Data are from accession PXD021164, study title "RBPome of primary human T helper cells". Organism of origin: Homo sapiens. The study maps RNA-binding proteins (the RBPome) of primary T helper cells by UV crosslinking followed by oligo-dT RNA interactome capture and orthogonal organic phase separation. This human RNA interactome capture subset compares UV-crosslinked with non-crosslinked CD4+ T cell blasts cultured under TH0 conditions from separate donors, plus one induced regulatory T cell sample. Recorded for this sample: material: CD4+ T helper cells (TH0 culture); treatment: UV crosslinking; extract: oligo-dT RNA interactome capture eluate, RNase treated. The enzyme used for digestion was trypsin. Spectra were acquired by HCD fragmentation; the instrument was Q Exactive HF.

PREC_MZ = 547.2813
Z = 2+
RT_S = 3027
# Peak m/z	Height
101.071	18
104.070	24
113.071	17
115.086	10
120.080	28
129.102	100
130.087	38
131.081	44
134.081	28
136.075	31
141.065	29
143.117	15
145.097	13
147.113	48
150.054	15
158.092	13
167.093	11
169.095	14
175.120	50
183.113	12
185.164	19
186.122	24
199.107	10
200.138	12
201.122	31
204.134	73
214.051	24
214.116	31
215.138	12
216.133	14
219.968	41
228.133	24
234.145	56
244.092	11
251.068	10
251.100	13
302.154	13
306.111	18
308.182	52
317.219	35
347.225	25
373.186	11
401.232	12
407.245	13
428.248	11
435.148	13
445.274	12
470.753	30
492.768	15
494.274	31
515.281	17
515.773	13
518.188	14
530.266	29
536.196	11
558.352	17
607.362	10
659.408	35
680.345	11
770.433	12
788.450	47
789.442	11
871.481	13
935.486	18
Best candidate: [Carbamidomethyl]-TM[Oxidation]ETLQLGK
Match confidence: 0.85
Other contenders: none close
Modifications: carbamidomethylation on the N-terminus and oxidation on M2
Matched intensity: 41%
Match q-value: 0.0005
From protein: Selenocysteine insertion sequence-binding protein 2-like (SECISBP2L, Q93073)
Residues the ladder does not order: none
Fragment assignments: y(1) 147.113, y(2) 204.134, y(3) 317.219, y(4) 445.274, y(5) 558.352, y(6) 659.408, y(7) 788.450, y(8) 935.486, b(2) 306.111, b(3) 435.148, b(4) 536.196, y(1)-H2O 129.102, y(1)-NH3 130.087, y(2)-H2O 186.122, y(4)-NH3 428.248, y(7)-H2O 770.433, y(8)-CH4SO 871.481, b(4)-H2O 518.188, a(1) 131.081, precursor-CH4SO++ 515.281, imm Q 101.071